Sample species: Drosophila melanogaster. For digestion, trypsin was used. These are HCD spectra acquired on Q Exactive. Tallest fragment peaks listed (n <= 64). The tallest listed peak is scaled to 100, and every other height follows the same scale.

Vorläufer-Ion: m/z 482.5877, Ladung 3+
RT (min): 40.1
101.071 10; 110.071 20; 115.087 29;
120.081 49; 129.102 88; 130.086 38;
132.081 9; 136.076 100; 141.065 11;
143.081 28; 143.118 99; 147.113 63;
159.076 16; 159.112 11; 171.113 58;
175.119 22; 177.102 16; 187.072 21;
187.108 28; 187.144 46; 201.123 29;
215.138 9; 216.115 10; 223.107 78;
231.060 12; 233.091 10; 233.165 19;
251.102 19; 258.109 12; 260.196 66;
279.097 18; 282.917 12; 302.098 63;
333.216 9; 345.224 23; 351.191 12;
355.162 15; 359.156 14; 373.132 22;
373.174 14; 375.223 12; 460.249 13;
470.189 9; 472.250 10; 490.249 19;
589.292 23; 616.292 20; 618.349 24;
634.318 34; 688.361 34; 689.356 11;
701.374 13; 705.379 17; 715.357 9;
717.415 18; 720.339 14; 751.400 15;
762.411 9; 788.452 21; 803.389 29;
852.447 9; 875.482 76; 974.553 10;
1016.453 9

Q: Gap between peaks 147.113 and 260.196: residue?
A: Observed 113.083, residue mass 113.084, matched to leucine or isoleucine (L/I).

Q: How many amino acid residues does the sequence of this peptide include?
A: It has 14 residues.

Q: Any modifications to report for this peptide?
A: No, there is none to report.

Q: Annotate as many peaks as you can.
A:
  129.102 y1-H2O
  130.086 y1-NH3
  143.118 a2
  147.113 y1
  171.113 b2
  258.109 internal AAD
  260.196 y2
  302.098 internal ADD
  359.156 internal KDD
  373.174 internal DVSA
  375.223 y3
  490.249 y4
  618.349 y5
  717.415 y6
  788.452 y7
  875.482 y8
  974.553 y9

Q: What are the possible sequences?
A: VAADDVSAVKDDLK
Estimated probability: 99%

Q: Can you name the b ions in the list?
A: b2.

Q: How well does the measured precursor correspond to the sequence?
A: A theoretical m/z of 482.5876 puts the error at +0.2 ppm.

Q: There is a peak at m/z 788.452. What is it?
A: Ion: y7. m/z: 788.452. Corresponds to the last 7 residues (AVKDDLK), charge 1+.

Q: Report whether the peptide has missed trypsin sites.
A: Cleavage did not occur after K10; the total is 1.